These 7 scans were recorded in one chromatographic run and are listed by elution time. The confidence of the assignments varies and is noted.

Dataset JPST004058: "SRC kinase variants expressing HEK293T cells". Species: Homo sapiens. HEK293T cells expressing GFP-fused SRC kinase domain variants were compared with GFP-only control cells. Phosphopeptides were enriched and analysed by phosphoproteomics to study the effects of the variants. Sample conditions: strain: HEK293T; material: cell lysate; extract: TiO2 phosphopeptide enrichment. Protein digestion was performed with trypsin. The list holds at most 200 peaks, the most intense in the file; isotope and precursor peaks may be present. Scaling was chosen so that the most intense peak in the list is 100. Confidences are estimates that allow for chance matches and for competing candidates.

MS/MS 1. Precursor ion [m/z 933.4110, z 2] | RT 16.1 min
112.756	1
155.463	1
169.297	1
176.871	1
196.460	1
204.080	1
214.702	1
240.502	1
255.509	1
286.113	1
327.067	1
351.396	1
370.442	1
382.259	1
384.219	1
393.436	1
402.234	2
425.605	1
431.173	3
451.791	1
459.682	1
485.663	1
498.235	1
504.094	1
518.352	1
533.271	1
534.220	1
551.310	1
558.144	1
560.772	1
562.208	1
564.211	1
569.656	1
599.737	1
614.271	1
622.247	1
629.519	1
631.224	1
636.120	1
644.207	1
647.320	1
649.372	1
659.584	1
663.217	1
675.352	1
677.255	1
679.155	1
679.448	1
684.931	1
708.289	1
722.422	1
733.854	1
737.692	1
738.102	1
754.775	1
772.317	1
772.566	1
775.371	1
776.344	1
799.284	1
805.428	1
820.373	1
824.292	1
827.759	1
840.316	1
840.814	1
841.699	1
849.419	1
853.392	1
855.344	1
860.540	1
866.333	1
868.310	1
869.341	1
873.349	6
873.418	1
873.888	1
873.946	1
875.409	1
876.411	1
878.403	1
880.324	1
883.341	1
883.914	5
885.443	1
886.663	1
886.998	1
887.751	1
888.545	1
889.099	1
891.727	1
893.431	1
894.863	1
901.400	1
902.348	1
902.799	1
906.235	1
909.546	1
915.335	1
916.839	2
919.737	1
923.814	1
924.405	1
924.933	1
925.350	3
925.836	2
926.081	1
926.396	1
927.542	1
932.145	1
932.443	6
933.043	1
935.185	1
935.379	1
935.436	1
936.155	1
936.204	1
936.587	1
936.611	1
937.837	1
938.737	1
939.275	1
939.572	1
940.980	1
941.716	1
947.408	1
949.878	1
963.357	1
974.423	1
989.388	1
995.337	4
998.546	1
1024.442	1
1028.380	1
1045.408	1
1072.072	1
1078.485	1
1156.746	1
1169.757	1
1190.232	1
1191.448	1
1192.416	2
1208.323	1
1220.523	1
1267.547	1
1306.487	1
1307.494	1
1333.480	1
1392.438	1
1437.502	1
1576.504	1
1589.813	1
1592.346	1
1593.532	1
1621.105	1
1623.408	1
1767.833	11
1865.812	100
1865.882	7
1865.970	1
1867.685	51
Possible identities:
1) KPRPS[Phospho]EGDEDC[Carbamidomethyl]LPASK, probability 0.60
2) anything else, probability 0.40
Annotated peaks:
m/z 1865.812: p
m/z 402.234: y4
m/z 1191.448: b10
m/z 820.373: y15-H3PO4²⁺
m/z 901.400: y8-H2O
m/z 675.352: y6
m/z 382.259: b3
m/z 924.405: p-H2O²⁺
m/z 947.408: b8
m/z 772.317: b13-H2O²⁺
m/z 849.419: b8-H3PO4
m/z 1220.523: y11
m/z 384.219: y4-H2O
m/z 1333.480: b11-H2O

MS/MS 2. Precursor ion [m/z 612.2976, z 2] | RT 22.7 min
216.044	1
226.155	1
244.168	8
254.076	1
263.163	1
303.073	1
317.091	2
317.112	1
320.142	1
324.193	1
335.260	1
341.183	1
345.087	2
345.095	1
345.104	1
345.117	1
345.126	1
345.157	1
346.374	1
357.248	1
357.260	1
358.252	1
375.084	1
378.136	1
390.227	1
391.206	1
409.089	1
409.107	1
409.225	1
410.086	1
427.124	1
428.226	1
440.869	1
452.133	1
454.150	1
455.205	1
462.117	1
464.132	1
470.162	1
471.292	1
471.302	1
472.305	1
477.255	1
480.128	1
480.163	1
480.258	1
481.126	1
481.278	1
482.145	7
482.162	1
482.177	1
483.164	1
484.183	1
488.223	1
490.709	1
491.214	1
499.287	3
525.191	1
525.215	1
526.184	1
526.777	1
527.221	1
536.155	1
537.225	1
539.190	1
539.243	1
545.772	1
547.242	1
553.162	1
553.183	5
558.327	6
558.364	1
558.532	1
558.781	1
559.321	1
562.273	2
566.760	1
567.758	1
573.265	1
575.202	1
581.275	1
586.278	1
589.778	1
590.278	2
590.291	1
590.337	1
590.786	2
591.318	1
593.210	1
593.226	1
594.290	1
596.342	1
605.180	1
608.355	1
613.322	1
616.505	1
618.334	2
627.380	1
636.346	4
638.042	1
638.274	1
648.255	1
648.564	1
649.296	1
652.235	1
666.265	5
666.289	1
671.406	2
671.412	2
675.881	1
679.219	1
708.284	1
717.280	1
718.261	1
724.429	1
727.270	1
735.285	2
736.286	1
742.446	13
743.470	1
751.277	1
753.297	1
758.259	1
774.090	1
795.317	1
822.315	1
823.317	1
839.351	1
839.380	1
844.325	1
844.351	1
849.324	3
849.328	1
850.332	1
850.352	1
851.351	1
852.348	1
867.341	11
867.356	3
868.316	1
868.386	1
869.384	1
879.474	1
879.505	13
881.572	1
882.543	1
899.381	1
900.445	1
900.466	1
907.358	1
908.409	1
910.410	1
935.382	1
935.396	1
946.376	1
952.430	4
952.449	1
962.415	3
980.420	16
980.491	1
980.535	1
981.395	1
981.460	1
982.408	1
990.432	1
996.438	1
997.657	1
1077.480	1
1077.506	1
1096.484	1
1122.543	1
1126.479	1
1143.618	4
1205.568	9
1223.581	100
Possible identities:
1) TY[Phospho]HALSNLPK, probability 0.99
Protein: 26S proteasome non-ATPase regulatory subunit 11 (PSMD11, O00231)
Order not shown by the fragments: none
Annotated peaks:
m/z 1223.581: p
m/z 980.420: b8
m/z 879.505: y8
m/z 742.446: y7
m/z 867.341: b7
m/z 244.168: y2
m/z 482.145: b3
m/z 558.327: y5
m/z 553.183: b4
m/z 666.265: b5
m/z 952.430: a8
m/z 962.415: b8-H2O
m/z 317.091: a2
m/z 345.087: b2
m/z 735.285: b6-H2O
m/z 671.406: y6
m/z 753.297: b6
m/z 839.351: a7
m/z 849.328: b7-H2O
m/z 648.255: b5-H2O
m/z 736.286: b6-H2O 13C
m/z 471.292: y4
m/z 490.709: b8²⁺
m/z 464.132: b3-H2O
m/z 491.214: b8²⁺ 13C
m/z 216.044: imm. Y(ph)
m/z 357.248: y3
m/z 638.274: a5
m/z 1122.543: y9
m/z 226.155: y2-H2O
m/z 454.150: a3
m/z 452.133: int(Y[Phospho]HA)
m/z 1077.480: b9
m/z 539.243: b9²⁺
m/z 850.332: b7-H2O 13C
m/z 724.429: y7-H2O

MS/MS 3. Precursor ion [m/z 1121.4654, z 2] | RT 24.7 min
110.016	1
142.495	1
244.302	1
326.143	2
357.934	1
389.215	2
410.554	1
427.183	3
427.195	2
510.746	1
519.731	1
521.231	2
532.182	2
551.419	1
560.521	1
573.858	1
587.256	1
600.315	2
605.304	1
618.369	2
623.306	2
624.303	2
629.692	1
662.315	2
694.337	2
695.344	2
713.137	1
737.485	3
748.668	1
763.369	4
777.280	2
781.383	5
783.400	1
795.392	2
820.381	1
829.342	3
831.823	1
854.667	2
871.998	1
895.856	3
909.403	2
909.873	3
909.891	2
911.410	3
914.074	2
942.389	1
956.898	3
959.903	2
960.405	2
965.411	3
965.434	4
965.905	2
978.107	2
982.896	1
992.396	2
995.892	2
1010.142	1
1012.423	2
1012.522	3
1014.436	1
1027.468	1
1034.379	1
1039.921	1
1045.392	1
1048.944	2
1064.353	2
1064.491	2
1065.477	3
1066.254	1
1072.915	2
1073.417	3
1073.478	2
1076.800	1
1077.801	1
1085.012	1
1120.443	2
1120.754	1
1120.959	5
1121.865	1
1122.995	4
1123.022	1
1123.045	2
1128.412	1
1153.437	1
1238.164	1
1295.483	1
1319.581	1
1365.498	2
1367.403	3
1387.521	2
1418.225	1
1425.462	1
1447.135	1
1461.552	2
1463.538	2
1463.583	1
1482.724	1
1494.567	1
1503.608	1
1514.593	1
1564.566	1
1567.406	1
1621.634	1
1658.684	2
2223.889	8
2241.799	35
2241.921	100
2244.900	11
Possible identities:
1) FIQQTYPSGGEEQAQY[Phospho]C[Carbamidomethyl]R, probability 0.60
2) anything else, probability 0.40
Annotated peaks:
m/z 2241.921: p
m/z 781.383: b6
m/z 763.369: b6-H2O
m/z 389.215: b3
m/z 777.280: y5
m/z 1461.552: y12
m/z 600.315: b5-H2O
m/z 1319.581: b12-H2O
m/z 1034.379: y7
m/z 982.896: y16-NH3²⁺

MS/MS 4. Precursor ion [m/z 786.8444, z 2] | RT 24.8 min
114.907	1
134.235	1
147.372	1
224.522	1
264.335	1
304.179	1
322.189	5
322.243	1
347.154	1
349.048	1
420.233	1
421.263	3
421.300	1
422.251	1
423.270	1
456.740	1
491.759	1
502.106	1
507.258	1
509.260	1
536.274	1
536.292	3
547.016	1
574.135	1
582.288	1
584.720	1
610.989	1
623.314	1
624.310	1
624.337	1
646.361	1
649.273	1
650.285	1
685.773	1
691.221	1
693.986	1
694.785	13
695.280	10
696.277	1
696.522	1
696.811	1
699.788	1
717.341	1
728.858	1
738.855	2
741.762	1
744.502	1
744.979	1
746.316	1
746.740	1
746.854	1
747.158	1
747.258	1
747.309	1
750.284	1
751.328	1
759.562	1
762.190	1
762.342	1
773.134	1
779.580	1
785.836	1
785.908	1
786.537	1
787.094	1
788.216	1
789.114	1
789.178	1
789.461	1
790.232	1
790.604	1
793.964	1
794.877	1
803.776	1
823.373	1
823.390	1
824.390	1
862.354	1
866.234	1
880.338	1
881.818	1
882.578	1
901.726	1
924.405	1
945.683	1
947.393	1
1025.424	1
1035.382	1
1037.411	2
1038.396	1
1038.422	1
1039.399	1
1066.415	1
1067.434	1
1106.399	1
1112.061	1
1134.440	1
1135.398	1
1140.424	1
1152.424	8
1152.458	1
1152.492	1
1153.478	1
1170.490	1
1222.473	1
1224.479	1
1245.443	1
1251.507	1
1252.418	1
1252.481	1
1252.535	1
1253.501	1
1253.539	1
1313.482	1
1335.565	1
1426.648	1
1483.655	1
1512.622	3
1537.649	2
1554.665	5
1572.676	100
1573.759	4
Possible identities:
1) ALHVDSAEY[Phospho]SC[Carbamidomethyl]LK, probability 0.80
2) ALHVDS[Phospho]AEYSC[Carbamidomethyl]LK, probability 0.05
3) ALHVDSAEYS[Phospho]C[Carbamidomethyl]LK, probability 0.05
The site of the modification is ambiguous.
Annotated peaks (best match):
m/z 694.785: y11²⁺
m/z 1152.424: y9
m/z 322.189: b3
m/z 421.263: b4
m/z 536.292: b5
m/z 1037.411: y8
m/z 304.179: b3-H2O
m/z 1153.478: b10
m/z 685.773: y11-H2O²⁺
m/z 623.314: b6
m/z 1251.507: y10
m/z 1066.415: b9
m/z 1313.482: b11
m/z 823.390: b8
m/z 751.328: y12²⁺
m/z 750.284: y5
m/z 420.233: y3
m/z 1134.440: y9-H2O
m/z 507.258: y4
m/z 1038.422: y8 13C
m/z 1483.655: y12-H2O
m/z 1135.398: y9-NH3

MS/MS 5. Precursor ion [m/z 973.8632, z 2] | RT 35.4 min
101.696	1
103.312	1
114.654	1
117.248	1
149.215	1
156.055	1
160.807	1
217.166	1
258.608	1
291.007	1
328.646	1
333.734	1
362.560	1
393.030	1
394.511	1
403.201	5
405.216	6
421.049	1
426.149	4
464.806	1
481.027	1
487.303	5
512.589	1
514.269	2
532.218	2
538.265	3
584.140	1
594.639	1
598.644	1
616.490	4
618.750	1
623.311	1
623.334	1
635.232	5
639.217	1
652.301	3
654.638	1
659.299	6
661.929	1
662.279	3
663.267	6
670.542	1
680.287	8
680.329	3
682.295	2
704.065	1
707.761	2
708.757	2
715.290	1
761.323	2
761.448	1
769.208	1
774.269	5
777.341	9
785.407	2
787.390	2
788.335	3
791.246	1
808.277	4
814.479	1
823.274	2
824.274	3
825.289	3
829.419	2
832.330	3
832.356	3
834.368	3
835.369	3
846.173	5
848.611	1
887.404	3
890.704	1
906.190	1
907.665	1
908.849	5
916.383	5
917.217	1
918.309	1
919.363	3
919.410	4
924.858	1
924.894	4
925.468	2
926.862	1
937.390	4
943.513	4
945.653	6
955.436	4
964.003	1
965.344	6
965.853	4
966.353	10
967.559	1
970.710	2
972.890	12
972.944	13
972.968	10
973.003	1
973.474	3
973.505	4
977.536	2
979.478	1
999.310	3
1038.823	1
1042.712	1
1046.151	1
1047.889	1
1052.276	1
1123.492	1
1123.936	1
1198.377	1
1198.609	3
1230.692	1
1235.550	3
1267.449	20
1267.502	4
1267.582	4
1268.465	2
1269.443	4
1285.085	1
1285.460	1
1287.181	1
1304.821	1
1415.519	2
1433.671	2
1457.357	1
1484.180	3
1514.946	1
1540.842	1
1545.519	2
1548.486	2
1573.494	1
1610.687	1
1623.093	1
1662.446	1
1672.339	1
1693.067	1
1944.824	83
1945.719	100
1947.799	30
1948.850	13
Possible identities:
1) MNGVMFPGNS[Phospho]PSY[Phospho]TER, probability 0.55
2) MNGVMFPGNS[Phospho]PS[Phospho]YTER, probability 0.35
3) MNGVMFPGNS[Phospho]PSYT[Phospho]ER, probability 0.05
The site of the modification is ambiguous.
Protein: Serine/threonine-protein phosphatase 4 regulatory subunit 2 (PPP4R2, Q9NY27)
Annotated peaks (best match):
m/z 1267.449: y10
m/z 777.341: b7
m/z 680.287: b6
m/z 663.267: b6-NH3
m/z 965.344: p-NH3²⁺
m/z 405.216: y3
m/z 965.853: p-NH3²⁺ 13C
m/z 924.894: p-H3PO4²⁺
m/z 999.310: y7
m/z 652.301: a6
m/z 834.368: b8
m/z 835.369: b8 13C
m/z 662.279: b6-H2O
m/z 832.330: y6
m/z 1545.519: y12
m/z 707.761: y11²⁺

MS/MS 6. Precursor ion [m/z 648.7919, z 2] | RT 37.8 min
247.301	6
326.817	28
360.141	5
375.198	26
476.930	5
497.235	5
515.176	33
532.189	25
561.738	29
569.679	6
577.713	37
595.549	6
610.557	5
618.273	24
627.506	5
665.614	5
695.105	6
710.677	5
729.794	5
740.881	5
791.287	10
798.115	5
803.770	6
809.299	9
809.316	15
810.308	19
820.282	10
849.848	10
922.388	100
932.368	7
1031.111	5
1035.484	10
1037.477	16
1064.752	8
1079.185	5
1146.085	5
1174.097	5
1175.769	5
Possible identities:
1) NFLINYY[Phospho]NR, probability 0.95
2) NFLINY[Phospho]YNR, probability 0.05
The site of the modification is ambiguous.
Protein: Sorting nexin-5 (SNX5, Q9Y5X3)
Order not shown by the fragments: N1-F2, N5-Y6, Y7-R9
Annotated peaks (best match):
m/z 922.388: y6
m/z 515.176: y3-NH3
m/z 375.198: b3
m/z 532.189: y3
m/z 1035.484: y7
m/z 809.299: y5

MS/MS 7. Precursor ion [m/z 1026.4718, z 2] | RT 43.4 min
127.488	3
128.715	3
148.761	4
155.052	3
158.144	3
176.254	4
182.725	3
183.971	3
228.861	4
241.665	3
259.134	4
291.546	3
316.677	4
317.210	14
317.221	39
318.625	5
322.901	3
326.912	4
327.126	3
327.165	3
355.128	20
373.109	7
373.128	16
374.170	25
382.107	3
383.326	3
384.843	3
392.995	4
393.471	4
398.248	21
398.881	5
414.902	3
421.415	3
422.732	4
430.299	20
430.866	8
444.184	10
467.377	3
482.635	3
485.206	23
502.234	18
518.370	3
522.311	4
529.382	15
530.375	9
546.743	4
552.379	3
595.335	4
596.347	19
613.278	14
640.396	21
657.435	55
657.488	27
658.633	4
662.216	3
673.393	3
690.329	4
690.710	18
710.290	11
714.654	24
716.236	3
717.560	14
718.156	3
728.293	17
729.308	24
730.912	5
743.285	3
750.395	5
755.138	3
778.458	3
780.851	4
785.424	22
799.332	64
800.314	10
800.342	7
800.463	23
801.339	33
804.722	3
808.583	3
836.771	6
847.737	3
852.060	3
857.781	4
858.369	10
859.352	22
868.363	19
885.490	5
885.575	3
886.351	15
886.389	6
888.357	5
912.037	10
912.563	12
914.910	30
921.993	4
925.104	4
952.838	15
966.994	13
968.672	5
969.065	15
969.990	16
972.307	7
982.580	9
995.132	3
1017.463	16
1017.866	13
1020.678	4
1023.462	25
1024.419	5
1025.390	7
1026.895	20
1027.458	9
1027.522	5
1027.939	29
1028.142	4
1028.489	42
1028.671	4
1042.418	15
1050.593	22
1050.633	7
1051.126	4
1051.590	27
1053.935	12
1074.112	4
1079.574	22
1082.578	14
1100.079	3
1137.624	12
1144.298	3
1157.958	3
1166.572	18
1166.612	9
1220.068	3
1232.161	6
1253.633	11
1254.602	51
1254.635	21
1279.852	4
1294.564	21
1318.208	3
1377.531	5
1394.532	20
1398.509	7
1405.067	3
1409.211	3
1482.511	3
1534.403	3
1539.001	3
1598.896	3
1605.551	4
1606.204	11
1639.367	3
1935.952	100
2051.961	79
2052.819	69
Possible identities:
1) [Gln->pyro-Glu]-QLMEQDASSS[Phospho]PSAQVIGLK, probability 0.50
2) [Gln->pyro-Glu]-QLMEQDASS[Phospho]SPSAQVIGLK, probability 0.35
3) anything else, probability 0.15
The site of the modification is ambiguous.
Protein: Oxysterol-binding protein-related protein 3 (OSBPL3, Q9H4L5)
Annotated peaks (best match):
m/z 799.332: b7
m/z 657.435: y6
m/z 317.221: y3
m/z 485.206: b4
m/z 1079.574: y10
m/z 640.396: y6-NH3
m/z 430.299: y4
m/z 868.363: b8-H2O
m/z 502.234: int(LMEQ)
m/z 1166.572: y11
m/z 728.293: b6
m/z 1017.463: p-H2O²⁺
m/z 529.382: y5
m/z 886.351: b8
m/z 1042.418: b10-H3PO4
m/z 613.278: b5
m/z 912.563: y9
m/z 1253.633: y12
m/z 710.290: b6-H2O
m/z 858.369: a8
m/z 800.342: b7 13C
m/z 1377.531: b13-H2O